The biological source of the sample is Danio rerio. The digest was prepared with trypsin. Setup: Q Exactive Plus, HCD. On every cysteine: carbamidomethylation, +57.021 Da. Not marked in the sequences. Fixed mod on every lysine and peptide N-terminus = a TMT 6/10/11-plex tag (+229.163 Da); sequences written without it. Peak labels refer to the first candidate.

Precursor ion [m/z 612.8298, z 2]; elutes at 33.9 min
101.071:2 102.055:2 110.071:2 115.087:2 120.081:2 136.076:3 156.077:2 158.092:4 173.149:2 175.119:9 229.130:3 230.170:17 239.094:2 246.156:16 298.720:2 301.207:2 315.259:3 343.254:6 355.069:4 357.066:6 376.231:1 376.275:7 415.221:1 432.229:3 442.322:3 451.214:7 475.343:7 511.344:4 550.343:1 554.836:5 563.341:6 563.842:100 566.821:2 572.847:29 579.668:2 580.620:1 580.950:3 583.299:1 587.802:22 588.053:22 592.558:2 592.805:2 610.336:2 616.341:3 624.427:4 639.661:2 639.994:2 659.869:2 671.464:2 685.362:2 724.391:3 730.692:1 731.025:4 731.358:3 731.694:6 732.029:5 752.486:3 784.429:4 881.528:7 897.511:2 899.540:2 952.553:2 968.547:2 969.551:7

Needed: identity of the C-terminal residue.
R, arginine.

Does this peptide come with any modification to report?
Yep: phosphorylation on S3.

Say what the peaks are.
y1 at 175.119, y2 at 246.156, y5 at 616.341, b1 at 343.254, b2 at 442.322, y1-17 at 158.092, y2-17 at 229.130, y6-98 at 685.362, y7-98 at 784.429, b3-98 at 511.344, b4-98 at 624.427, b5-98 at 752.486, b6-98 at 881.528, a1 at 315.259, precursor-98^2 at 563.842, immonium Q at 101.071, immonium E at 102.055, whole tag at 230.170

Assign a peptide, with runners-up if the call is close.
LVS(+79.97)LQEAR 0.99